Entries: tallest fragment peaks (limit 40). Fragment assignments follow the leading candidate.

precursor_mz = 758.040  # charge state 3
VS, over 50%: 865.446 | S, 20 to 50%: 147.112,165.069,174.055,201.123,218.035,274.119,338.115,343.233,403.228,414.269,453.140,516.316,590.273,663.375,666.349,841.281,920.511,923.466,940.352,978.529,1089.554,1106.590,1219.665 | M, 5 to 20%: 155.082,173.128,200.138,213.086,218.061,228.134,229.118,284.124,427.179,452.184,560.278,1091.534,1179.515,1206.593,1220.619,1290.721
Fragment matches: y1 (147.112), internal LS-28 (173.128), internal LS (201.123), internal DL (229.118), b2-64 (274.119), internal DAP (284.124), b2 (338.115), y3 (343.233), y4 (414.269), internal AQHD (452.184), b3 (453.140), y6 (666.349), y8 (865.446), y9 (978.529), y10-17 (1089.554), y10 (1106.590), y11 (1219.665), y12 (1290.721)
Interpretation: M(ox)W(kyn)DLSSNQAIQIAQHDAPVK - strong
Modified residues: oxidation on M1 and oxidation to kynurenine on W2 | Elemental formula: C97H154N28O33S | Monoisotopic mass: 2271.0954 Da | Share of listed intensity explained: 57% | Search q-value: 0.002 | Species: Homo sapiens | Measured neutral mass: 2271.098 Da | Order not fixed by the main ion series: M1-W2, L4-Q8, A13-Q14, H15-D16, P18-V19

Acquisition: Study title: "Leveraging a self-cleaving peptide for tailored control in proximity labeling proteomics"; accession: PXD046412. The material is from Homo sapiens. Digestion was done with trypsin. The instrument used was Q Exactive HF. Fragment m/z values are singly charged equivalents where a charge could be assigned, and as recorded otherwise.